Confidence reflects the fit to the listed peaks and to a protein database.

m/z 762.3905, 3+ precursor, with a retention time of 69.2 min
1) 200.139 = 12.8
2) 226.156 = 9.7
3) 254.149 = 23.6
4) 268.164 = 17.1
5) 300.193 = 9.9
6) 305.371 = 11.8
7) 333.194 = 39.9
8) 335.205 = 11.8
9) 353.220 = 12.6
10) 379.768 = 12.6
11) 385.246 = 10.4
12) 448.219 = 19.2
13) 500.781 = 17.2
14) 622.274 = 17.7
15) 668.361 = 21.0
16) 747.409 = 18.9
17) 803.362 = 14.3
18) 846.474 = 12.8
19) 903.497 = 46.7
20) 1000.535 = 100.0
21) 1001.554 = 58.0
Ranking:
#1 ATLVC(+57.02)TITDFYPGVVTVDWK, very likely
Monoisotopic mass: 2284.1450 Da | Share of listed intensity explained: 66% | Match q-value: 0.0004 | Residues whose order the peaks leave open: A1-V4, C5-Y11, V15-V17, W19-K20
Peak annotations: 1000.535 [y9], 903.497 [y8], 333.194 [y2], 254.149 [PGV internal], 448.219 [y3], 747.409 [y6], 500.781 [y9++], 268.164 [b3-H2O], 846.474 [y7], 353.220 [PGVV internal], 385.246 [b4], 300.193 [VVT internal]

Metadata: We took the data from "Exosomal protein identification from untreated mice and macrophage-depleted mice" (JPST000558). Species sampled: Mus musculus. The proteins were cleaved with trypsin. Instrument = Q Exactive.